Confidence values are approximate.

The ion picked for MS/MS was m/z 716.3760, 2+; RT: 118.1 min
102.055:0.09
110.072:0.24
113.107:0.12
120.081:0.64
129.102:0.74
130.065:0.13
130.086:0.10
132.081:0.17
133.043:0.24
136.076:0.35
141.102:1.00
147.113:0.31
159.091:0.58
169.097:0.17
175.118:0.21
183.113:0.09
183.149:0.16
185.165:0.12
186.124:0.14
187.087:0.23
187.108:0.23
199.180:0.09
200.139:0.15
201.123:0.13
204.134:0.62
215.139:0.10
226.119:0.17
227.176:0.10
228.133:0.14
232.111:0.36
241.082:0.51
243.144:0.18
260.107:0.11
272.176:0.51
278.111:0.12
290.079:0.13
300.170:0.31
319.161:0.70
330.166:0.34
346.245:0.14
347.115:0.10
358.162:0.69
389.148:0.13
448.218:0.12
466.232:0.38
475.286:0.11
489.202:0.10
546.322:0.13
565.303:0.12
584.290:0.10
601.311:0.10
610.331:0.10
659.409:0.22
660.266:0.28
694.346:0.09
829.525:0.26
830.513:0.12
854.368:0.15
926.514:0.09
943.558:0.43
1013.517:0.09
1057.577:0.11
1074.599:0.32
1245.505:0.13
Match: (ac)-TDVMNGILAEAKK [0.99]
Mods: acetylation on the N-terminus
Calculated monoisotopic mass: 1430.7439 Da
Explained intensity: 30%
Precursor neutral mass: 1430.737 Da
Residues the ladder does not order: T1-V3, N5-G6, A11-K12
Labelled peaks:
102.055  immonium E
129.102  y(1)-H2O
130.086  y(1)-NH3
147.113  y(1)
241.082  b(2)-H2O
330.166  a(3)
346.245  y(3)
358.162  b(3)
475.286  y(4)
489.202  b(4)
546.322  y(5)
659.409  y(6)
660.266  b(6)
943.558  y(9)
1057.577  y(10)-NH3
1074.599  y(10)

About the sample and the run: Source species: Dreissena rostriformis bugensis. The sample: material: digestive gland. Protein cleavage by trypsin. Tandem mass spectra were obtained on Q Exactive HF-X.